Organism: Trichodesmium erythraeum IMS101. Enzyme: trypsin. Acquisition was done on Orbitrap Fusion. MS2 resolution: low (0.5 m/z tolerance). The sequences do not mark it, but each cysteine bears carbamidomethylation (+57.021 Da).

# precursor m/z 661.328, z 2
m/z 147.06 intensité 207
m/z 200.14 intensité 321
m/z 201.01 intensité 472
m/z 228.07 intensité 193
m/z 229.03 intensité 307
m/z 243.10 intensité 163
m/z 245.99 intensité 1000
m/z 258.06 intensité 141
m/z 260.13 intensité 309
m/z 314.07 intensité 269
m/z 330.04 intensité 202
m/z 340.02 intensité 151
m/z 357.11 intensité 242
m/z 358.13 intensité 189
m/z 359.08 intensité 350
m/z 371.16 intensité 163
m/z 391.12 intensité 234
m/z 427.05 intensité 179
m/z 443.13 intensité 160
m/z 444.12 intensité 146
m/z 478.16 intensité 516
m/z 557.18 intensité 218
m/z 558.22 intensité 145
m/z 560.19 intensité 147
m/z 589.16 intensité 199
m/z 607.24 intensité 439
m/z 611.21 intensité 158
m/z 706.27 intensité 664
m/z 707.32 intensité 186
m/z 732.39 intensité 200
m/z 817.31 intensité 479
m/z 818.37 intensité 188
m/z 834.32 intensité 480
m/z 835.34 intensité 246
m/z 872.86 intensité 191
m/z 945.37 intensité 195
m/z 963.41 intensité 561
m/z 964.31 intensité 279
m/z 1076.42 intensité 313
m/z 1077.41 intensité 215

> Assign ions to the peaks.
- y1 +K, 147.06
- y2 +I, 260.13
- y3 +M, 391.12
- y4 +S, 478.16
- y5 +E, 607.24
- y6 +V, 706.27
- y7 +Q, 834.32
- y8 +E, 963.41
- y9 +L, 1076.42
- b2 +MN, 245.99
- b3 +L, 359.08
- y2-NH3, 243.10
- y5-H2O, 589.16
- y7-NH3, 817.31
- y8-H2O, 945.37
- b2-H2O, 228.07
- b2-NH3, 229.03
- y6 13C, 707.32
- y7-NH3 13C, 818.37
- y7 13C, 835.34
- y8 13C, 964.31
- y9 13C, 1077.41

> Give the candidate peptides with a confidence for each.
1. MNLEQVESMIK	0.99

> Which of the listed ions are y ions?
y1, y2, y3, y4, y5, y6, y7, y8 and y9.

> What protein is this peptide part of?
BolA-like protein (Tery_0678, Q118F9), residues 1 to 11.